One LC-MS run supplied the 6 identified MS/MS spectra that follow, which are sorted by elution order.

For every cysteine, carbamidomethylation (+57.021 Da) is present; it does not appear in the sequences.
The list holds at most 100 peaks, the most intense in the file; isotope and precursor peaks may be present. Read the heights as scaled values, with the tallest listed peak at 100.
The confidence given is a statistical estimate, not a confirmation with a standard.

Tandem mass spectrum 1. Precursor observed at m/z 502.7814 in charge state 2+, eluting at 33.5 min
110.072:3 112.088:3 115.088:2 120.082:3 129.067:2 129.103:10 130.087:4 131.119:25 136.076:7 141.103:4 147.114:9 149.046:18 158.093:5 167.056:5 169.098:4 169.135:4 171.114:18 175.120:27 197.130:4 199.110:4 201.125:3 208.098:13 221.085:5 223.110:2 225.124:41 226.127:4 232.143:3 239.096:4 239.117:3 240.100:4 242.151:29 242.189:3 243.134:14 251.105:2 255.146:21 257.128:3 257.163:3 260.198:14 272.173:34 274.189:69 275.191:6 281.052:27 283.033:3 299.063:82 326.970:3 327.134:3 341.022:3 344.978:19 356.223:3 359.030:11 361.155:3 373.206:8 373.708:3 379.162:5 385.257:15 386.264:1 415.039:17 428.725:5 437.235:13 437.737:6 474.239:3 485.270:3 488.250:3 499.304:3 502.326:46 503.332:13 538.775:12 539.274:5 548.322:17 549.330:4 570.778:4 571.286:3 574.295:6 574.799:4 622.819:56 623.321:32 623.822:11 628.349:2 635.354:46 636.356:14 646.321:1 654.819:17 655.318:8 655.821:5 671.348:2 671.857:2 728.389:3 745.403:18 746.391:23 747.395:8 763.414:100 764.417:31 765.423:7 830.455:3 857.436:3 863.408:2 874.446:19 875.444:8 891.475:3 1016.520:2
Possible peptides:
- LQQSYLPR 99%
Modifications: none | Monoisotopic mass: 1003.5451 Da | Organism: Homo sapiens
Explained peaks: {"112.09": "immonium R-NH3", "136.08": "immonium Y", "158.09": "y1-NH3", "175.12": "y1", "223.11": "int. SY-CO", "225.12": "b2-NH3", "226.13": "b2-NH3 M+1", "242.15": "b2", "251.11": "int. SY", "255.15": "y2-NH3", "257.13": "int. QQ", "272.17": "y2", "361.16": "int. QSY-H2O", "373.21": "y6-H2O²⁺", "373.71": "y6-H2O²⁺ M+1", "379.16": "int. QSY", "385.26": "y3", "386.26": "y3 M+1", "437.24": "y7-H2O²⁺", "437.74": "y7-H2O²⁺ M+1", "548.32": "y4", "549.33": "y4 M+1", "635.35": "y5", "636.36": "y5 M+1", "745.40": "y6-H2O", "746.39": "y6-NH3", "747.40": "y6-NH3 M+1", "763.41": "y6", "764.42": "y6 M+1", "765.42": "y6 M+2", "874.45": "y7-NH3", "875.44": "y7-NH3 M+1", "891.48": "y7"}

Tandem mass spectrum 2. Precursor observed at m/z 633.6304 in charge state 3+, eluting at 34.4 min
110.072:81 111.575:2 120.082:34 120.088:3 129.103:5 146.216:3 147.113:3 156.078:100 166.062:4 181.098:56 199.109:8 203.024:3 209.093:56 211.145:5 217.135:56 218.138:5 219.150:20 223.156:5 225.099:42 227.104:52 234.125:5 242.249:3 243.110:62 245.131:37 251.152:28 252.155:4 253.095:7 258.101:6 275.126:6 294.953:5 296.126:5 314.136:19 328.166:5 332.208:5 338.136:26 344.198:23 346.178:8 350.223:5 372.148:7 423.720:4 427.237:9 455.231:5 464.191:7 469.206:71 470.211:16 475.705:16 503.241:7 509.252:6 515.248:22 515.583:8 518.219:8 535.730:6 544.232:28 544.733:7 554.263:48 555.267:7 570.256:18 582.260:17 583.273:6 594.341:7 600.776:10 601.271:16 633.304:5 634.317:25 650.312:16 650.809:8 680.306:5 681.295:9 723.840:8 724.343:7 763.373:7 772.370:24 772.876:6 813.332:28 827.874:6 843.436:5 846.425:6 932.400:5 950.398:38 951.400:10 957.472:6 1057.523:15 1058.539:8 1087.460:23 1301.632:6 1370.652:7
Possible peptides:
- EPEPFVLHHDQTPESH 99%
Modifications: none | Monoisotopic mass: 1897.8595 Da | Organism: Homo sapiens
Explained peaks: {"110.07": "immonium H", "120.08": "immonium F", "156.08": "y1", "199.11": "a2", "209.09": "b2-H2O", "217.14": "int. PF-CO", "218.14": "int. PF-CO M+1", "223.16": "int. LH-CO", "225.10": "y2-H2O", "227.10": "b2", "243.11": "y2", "245.13": "int. PF", "251.15": "int. LH", "252.16": "int. LH M+1", "253.10": "int. HD", "275.13": "int. HH", "296.13": "int. PES-H2O", "314.14": "int. PES", "338.14": "b3-H2O", "344.20": "int. PFV", "350.22": "int. VLH", "372.15": "y3", "469.21": "y4", "470.21": "y4 M+1", "475.71": "y8²⁺", "503.24": "int. LHHD", "515.25": "y13³⁺", "515.58": "y13³⁺ M+1", "544.23": "y9²⁺", "544.73": "y9²⁺ M+1", "570.26": "y5", "582.26": "b5-H2O", "594.34": "int. PFVLH", "600.78": "y10²⁺", "650.31": "y11²⁺", "650.81": "y11²⁺ M+1", "680.31": "y6-H2O", "681.30": "y6-NH3", "723.84": "y12²⁺", "724.34": "y12²⁺ M+1", "763.37": "y13-H2O²⁺", "772.37": "y13²⁺", "772.88": "y13²⁺ M+1", "813.33": "y7", "932.40": "y8-H2O", "950.40": "y8", "951.40": "y8 M+1", "1087.46": "y9"}

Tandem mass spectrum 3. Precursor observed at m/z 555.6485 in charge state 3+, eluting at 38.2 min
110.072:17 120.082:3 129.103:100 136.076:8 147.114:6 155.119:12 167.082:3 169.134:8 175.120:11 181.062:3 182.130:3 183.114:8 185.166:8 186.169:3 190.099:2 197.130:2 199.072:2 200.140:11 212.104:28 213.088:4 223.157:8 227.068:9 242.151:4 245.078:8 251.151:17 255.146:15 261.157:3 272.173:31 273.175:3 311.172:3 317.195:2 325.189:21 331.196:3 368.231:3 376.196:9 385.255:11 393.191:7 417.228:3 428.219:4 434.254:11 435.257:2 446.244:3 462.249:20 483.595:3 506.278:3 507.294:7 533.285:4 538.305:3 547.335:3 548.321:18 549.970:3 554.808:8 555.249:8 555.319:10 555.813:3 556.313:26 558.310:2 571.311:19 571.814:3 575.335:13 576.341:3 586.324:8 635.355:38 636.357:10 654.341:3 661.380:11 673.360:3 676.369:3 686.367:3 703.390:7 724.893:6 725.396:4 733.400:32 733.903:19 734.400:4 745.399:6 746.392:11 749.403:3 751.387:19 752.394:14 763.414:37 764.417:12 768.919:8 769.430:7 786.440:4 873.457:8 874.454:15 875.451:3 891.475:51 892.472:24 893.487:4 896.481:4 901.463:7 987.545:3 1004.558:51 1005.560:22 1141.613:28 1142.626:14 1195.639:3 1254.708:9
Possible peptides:
- KAPNLHLQQSYLPR 99%
Modifications: none | Monoisotopic mass: 1663.9158 Da | Organism: Homo sapiens
Explained peaks: {"110.07": "immonium H", "136.08": "immonium Y", "175.12": "y1", "182.13": "b2-H2O", "183.11": "b2-NH3", "200.14": "b2", "212.10": "int. PN", "223.16": "int. LH-CO", "242.15": "int. LQ", "251.15": "int. LH", "255.15": "y2-NH3", "272.17": "y2", "273.18": "y2 M+1", "325.19": "int. PNL", "331.20": "b6²⁺", "368.23": "y3-NH3", "385.26": "y3", "446.24": "y7²⁺", "462.25": "int. PNLH", "507.29": "b5-NH3", "548.32": "y4", "549.97": "precursor-NH3³⁺", "571.31": "y9²⁺", "571.81": "y9²⁺ M+1", "575.34": "int. PNLHL", "576.34": "int. PNLHL M+1", "635.36": "y5", "636.36": "y5 M+1", "661.38": "b6", "676.37": "y11-NH3²⁺", "703.39": "int. PNLHLQ", "724.89": "y12-NH3²⁺", "725.40": "y12-NH3²⁺ M+1", "733.40": "y12²⁺", "733.90": "y12²⁺ M+1", "734.40": "y12²⁺ M+2", "745.40": "y6-H2O", "746.39": "y6-NH3", "763.41": "y6", "764.42": "y6 M+1", "768.92": "y13²⁺", "873.46": "y7-H2O", "874.45": "y7-NH3", "875.45": "y7-NH3 M+1", "891.48": "y7", "892.47": "y7 M+1", "987.55": "y8-NH3", "1004.56": "y8", "1005.56": "y8 M+1", "1141.61": "y9", "1254.71": "y10"}

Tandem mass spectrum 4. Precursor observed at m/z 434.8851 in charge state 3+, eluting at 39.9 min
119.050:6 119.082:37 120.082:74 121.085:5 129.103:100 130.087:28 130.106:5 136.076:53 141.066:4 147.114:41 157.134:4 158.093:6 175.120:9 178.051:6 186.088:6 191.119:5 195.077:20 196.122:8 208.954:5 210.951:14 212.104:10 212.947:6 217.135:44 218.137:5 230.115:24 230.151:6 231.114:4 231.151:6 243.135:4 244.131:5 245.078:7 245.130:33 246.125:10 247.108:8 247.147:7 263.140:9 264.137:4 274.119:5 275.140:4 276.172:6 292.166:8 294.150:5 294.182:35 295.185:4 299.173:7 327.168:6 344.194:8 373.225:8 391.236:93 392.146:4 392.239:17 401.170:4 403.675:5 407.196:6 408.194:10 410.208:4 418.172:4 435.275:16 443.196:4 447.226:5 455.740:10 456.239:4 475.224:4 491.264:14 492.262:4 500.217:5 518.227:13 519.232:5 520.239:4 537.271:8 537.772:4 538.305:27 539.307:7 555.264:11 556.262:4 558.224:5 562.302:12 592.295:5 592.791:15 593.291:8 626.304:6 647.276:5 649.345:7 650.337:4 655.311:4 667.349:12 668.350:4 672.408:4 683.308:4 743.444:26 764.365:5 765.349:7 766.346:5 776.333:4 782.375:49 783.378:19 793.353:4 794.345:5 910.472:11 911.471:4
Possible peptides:
- TQYKDEFPFK 99%
Modifications: none | Monoisotopic mass: 1301.6292 Da | Organism: Homo sapiens
Explained peaks: {"120.08": "immonium F", "121.09": "immonium F M+1", "129.10": "y1-H2O", "130.09": "y1-NH3", "130.11": "y1-H2O M+1", "136.08": "immonium Y", "147.11": "y1", "196.12": "y3²⁺", "212.10": "b2-H2O", "217.14": "int. FP-CO", "218.14": "int. FP-CO M+1", "230.12": "b2", "244.13": "int. KD", "245.08": "int. DE", "245.13": "int. FP", "276.17": "y2-H2O", "292.17": "int. YK", "294.18": "y2", "295.19": "y2 M+1", "373.23": "y3-H2O", "391.24": "y3", "392.15": "int. DEF", "392.24": "y3 M+1", "407.20": "int. YKD", "447.23": "y7-NH3²⁺", "455.74": "y7²⁺", "456.24": "y7²⁺ M+1", "537.27": "y8²⁺", "537.77": "y8²⁺ M+1", "538.31": "y4", "539.31": "y4 M+1", "592.30": "y9-H2O²⁺", "592.79": "y9-NH3²⁺", "593.29": "y9-NH3²⁺ M+1", "667.35": "y5", "668.35": "y5 M+1", "764.37": "y6-H2O", "765.35": "b6", "766.35": "b6 M+1", "782.38": "y6", "783.38": "y6 M+1", "910.47": "y7", "911.47": "y7 M+1"}

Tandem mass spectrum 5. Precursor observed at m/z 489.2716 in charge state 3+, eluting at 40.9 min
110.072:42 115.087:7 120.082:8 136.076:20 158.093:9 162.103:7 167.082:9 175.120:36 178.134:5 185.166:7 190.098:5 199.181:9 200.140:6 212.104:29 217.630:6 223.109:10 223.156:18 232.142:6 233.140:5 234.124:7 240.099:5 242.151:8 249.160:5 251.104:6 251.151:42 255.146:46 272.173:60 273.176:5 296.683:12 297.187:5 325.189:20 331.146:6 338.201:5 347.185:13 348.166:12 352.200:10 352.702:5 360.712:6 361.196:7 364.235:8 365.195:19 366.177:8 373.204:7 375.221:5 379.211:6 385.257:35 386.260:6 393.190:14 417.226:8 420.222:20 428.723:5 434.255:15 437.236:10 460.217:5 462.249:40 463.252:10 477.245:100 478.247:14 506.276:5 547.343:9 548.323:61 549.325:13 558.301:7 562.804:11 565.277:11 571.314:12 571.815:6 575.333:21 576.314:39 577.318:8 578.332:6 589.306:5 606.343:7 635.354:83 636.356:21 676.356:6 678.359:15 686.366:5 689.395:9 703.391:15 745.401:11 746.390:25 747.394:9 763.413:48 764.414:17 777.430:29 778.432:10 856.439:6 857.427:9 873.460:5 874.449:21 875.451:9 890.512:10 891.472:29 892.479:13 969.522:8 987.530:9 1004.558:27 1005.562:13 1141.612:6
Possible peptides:
- PNLHLQQSYLPR 99%
Modifications: none | Monoisotopic mass: 1464.7837 Da | Organism: Homo sapiens
Explained peaks: {"110.07": "immonium H", "136.08": "immonium Y", "158.09": "y1-NH3", "175.12": "y1", "212.10": "b2", "223.11": "int. SY-CO", "223.16": "int. LH-CO", "242.15": "int. LQ", "251.10": "int. SY", "251.15": "int. LH", "255.15": "y2-NH3", "272.17": "y2", "273.18": "y2 M+1", "325.19": "b3", "352.20": "b6²⁺", "352.70": "b6²⁺ M+1", "364.24": "int. LHL", "365.20": "int. NLH", "373.20": "y6-H2O²⁺", "379.21": "int. HLQ", "385.26": "y3", "386.26": "y3 M+1", "434.26": "a4", "437.24": "y7-H2O²⁺", "462.25": "b4", "463.25": "b4 M+1", "548.32": "y4", "549.33": "y4 M+1", "558.30": "b5-NH3", "562.80": "y9-NH3²⁺", "571.31": "y9²⁺", "571.82": "y9²⁺ M+1", "575.33": "b5", "589.31": "b10-NH3²⁺", "635.35": "y5", "636.36": "y5 M+1", "676.36": "y11-NH3²⁺", "686.37": "b6-NH3", "703.39": "b6", "745.40": "y6-H2O", "746.39": "y6-NH3", "747.39": "y6-NH3 M+1", "763.41": "y6", "764.41": "y6 M+1", "873.46": "y7-H2O", "874.45": "y7-NH3", "875.45": "y7-NH3 M+1", "891.47": "y7", "892.48": "y7 M+1", "987.53": "y8-NH3", "1004.56": "y8", "1005.56": "y8 M+1", "1141.61": "y9"}

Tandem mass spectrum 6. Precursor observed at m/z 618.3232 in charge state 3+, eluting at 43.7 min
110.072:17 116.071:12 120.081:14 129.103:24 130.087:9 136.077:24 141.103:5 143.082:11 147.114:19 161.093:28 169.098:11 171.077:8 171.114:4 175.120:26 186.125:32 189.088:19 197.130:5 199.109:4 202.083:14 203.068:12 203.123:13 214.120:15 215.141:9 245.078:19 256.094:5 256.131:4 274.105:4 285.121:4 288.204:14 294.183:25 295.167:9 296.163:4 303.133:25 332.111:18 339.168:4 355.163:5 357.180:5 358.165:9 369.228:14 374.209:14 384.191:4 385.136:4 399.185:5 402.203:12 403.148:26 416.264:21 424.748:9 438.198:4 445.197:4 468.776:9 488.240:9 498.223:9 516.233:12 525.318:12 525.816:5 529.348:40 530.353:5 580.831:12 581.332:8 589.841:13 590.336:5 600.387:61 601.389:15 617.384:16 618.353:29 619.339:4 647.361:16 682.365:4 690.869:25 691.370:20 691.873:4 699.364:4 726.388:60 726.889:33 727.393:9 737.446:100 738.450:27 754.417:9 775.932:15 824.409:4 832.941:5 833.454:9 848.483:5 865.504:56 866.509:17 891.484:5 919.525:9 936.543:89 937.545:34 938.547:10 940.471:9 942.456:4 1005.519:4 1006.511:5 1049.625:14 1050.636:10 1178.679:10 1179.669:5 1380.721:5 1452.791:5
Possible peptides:
- TSNVASDEIAQHALQLR 99%
Modifications: none | Monoisotopic mass: 1851.9439 Da | Organism: Homo sapiens
Explained peaks: {"110.07": "immonium H", "161.09": "a2", "171.08": "b2-H2O", "171.11": "int. VA", "175.12": "y1", "186.13": "int. NV-CO", "189.09": "b2", "202.08": "int. SN", "203.07": "int. SD", "214.12": "int. NV", "245.08": "int. DE", "256.09": "int. ASD-H2O", "274.11": "int. ASD", "285.12": "b3-H2O", "288.20": "y2", "303.13": "b3", "332.11": "int. SDE", "358.17": "int. DEI", "369.23": "y6²⁺", "374.21": "a4", "384.19": "b4-H2O", "402.20": "b4", "403.15": "int. ASDE", "416.26": "y3", "424.75": "y7-NH3²⁺", "445.20": "int. SDEI", "468.78": "y8²⁺", "525.32": "y9²⁺", "525.82": "y9²⁺ M+1", "529.35": "y4", "530.35": "y4 M+1", "580.83": "y10-H2O²⁺", "581.33": "y10-H2O²⁺ M+1", "589.84": "y10²⁺", "600.39": "y5", "601.39": "y5 M+1", "647.36": "y11²⁺", "682.37": "y12-NH3²⁺", "690.87": "y12²⁺", "691.37": "y12²⁺ M+1", "691.87": "y12²⁺ M+2", "726.39": "y13²⁺", "726.89": "y13²⁺ M+1", "727.39": "y13²⁺ M+2", "737.45": "y6", "738.45": "y6 M+1", "775.93": "y14²⁺", "832.94": "y15²⁺", "848.48": "y7-NH3", "865.50": "y7", "866.51": "y7 M+1", "919.53": "y8-NH3", "936.54": "y8", "937.55": "y8 M+1", "938.55": "y8 M+2", "1049.63": "y9", "1050.64": "y9 M+1", "1178.68": "y10", "1380.72": "y12"}

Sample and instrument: Sample: Homo sapiens. The experiment used HCD for fragmentation.